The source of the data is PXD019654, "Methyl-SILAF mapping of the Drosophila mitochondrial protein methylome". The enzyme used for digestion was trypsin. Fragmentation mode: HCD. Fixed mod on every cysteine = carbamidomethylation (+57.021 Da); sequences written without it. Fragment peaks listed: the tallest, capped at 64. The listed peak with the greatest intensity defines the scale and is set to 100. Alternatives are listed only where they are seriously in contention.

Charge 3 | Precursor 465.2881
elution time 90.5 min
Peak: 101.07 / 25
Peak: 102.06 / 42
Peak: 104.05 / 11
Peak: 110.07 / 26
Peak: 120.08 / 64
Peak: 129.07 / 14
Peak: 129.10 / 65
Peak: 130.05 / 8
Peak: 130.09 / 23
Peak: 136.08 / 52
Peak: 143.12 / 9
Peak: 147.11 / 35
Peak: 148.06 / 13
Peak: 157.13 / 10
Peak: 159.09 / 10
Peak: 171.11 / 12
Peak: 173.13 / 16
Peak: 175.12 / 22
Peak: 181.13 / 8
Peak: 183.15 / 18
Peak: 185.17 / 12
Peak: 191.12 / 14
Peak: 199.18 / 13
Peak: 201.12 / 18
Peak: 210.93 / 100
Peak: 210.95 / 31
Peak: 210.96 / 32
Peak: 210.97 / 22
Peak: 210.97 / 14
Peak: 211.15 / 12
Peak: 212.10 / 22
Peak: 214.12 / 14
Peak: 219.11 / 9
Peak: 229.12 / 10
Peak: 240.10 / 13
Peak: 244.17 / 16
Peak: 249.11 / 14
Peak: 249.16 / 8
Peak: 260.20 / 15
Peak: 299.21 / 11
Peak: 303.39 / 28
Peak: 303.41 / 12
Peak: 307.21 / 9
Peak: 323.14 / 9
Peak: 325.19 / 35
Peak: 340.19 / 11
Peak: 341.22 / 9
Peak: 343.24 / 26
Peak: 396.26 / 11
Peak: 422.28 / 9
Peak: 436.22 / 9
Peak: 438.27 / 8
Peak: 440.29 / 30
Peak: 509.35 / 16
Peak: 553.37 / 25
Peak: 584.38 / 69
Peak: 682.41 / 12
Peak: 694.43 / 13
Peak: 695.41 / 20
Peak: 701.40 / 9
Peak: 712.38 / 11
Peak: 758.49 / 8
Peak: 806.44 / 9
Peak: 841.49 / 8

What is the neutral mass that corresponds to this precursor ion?
1392.842 Da [(m/z − 1.00728) × 3].

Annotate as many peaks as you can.
147.11 = y1 +K, 260.20 = y2 +L, 244.17 = y4++ +NL, 584.38 = y5 +P, 841.49 = y7 +EQ, 343.24 = b3 +KTI, 440.29 = b4 +P, 553.37 = b5 +L, 682.41 = b6 +E, 129.10 = y1-H2O, 130.09 = y1-NH3, 695.41 = y6-NH3, 422.28 = b4-H2O, 325.19 = internal PNL, 340.19 = internal PLE, 341.22 = internal NLL, 438.27 = internal PNLL, 101.07 = Imm-Q, 102.06 = Imm-E

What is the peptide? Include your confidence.
#1 KTIPLEQPNLLK (prob. 0.99)

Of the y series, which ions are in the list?
y1, y2, y4, y5 and y7.

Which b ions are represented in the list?
b3, b4, b5 and b6.